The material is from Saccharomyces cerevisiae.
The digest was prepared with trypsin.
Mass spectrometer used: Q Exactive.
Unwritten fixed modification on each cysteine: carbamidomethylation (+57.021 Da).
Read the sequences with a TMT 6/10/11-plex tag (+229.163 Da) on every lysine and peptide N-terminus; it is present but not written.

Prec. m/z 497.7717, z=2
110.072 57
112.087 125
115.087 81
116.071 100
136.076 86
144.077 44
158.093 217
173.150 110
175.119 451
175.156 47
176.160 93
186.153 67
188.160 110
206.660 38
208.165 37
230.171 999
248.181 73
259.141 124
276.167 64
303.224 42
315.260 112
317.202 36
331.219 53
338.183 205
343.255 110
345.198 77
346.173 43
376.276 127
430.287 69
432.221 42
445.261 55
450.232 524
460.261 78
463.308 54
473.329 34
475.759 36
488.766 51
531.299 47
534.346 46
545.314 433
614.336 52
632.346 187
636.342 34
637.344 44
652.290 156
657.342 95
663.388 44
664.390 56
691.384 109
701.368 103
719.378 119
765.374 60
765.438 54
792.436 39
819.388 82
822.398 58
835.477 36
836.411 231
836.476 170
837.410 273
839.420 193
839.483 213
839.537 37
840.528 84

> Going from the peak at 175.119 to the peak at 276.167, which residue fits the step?
A residue mass of 101.048, that of threonine (T), matches the observed gap of 101.048.

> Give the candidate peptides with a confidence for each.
{"ISDSSTR": "almost certain, 99%"}

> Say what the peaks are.
112.087 is Imm-R-NH3, 158.093 is y1-NH3, 175.119 is y1, 230.171 is whole tag, 259.141 is y2-NH3, 276.167 is y2, 315.260 is a1, 343.255 is b1, 346.173 is y3-NH3, 430.287 is b2, 432.221 is y4-H2O, 450.232 is y4, 488.766 is parent-H2O^2, 545.314 is b3, 614.336 is b4-H2O, 632.346 is b4, 652.290 is y6, 691.384 is a5, 701.368 is b5-H2O, 719.378 is b5

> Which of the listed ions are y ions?
y1, y2, y4 and y6.